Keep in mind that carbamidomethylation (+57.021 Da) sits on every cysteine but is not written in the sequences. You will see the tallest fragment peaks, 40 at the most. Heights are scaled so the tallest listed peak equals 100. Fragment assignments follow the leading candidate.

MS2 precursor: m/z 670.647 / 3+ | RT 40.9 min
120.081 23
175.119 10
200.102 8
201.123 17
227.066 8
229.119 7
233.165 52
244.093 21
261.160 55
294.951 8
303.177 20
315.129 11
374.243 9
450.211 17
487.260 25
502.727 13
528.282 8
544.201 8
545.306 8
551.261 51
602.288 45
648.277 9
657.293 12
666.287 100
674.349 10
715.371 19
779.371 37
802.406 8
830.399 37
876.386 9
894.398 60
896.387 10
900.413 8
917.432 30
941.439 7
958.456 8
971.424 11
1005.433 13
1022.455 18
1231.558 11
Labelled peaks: y1 +R 175.12, y2 +Q 303.18, y3 +M[Oxidation] 450.21, y4 +T 551.26, y5 +D 666.29, y6 +L 779.37, y7 +D 894.40, y8 +Q 1022.46, b2 +LF 261.16, b3 +L 374.24, b5 +GN 545.31, b6 +E 674.35, b7 +Q 802.41, b8 +D 917.43, b11 +AQD 1231.56, y4-CH4SO 487.26, y5-CH4SO 602.29, y5-H2O 648.28, y6-CH4SO 715.37, y7-CH4SO 830.40, y7-H2O 876.39, y8-CH4SO 958.46, y8-NH3 1005.43, y8-H2O²⁺ 502.73, b5-NH3 528.28, b8-NH3 900.41, a2 233.17, int(AQ) 200.10, int(DL-CO) 201.12, int(DL) 229.12, int(NE) 244.09, int(QDA) 315.13, Imm-F 120.08
ID: LFLGNEQDAQDLDTM[Oxidation]QR
How sure: 0.99
Also possible: -
Mods: oxidation on M15
Calculated mass: 2008.9160 Da
Explained intensity: 92%
Cleavages seen: 14 of 16
From protein: Dual specificity protein phosphatase 10 (DUSP10, Q9Y6W6)
Residues the ladder does not order: L1-F2, G4-N5

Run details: Sample organism: Homo sapiens. These are HCD spectra.